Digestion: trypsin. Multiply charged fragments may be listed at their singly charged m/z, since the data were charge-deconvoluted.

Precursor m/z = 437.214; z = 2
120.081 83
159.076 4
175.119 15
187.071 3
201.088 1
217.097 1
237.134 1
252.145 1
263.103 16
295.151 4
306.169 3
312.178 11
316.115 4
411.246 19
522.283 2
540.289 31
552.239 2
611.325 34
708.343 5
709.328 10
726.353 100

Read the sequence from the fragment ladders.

Precursor m/z = 437.214, charge = 2+, neutral mass = 872.413 Da.

y ions in order from the C-terminus, measured from water plus a proton (19.018):
y1 175.119: +156.101 = R
y2 312.178: +137.059 = H
y3 411.246: +99.068 = V
y4 540.289: +129.043 = E
y5 611.325: +71.036 = A
y6 726.353: +115.028 = possibly D
What remains between the final y ion and the whole peptide (MH+)? 147.07 = F

Partial sequence: F<115.028>AEVHR.

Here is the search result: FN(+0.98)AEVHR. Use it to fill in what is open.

115.028 = N(+0.98) (calculated 115.027)
Total: 872.414 Da calculated, 872.413 Da from the precursor.

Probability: 99%
Peak annotations: 175.119 is y1+, 312.178 is y2+, 411.246 is y3+, 540.289 is y4+, 611.325 is y5+, 306.169 is y5++, 726.353 is y6+, 263.103 is b2+, 295.151 is y2-NH3+, 522.283 is y4-H2O+, 708.343 is y6-H2O+, 709.328 is y6-NH3+, 159.076 is internal N(+0.98)A-CO, 187.071 is internal N(+0.98)A, 201.088 is internal AE, 237.134 is internal VH, 316.115 is internal N(+0.98)AE, 120.081 is imm. F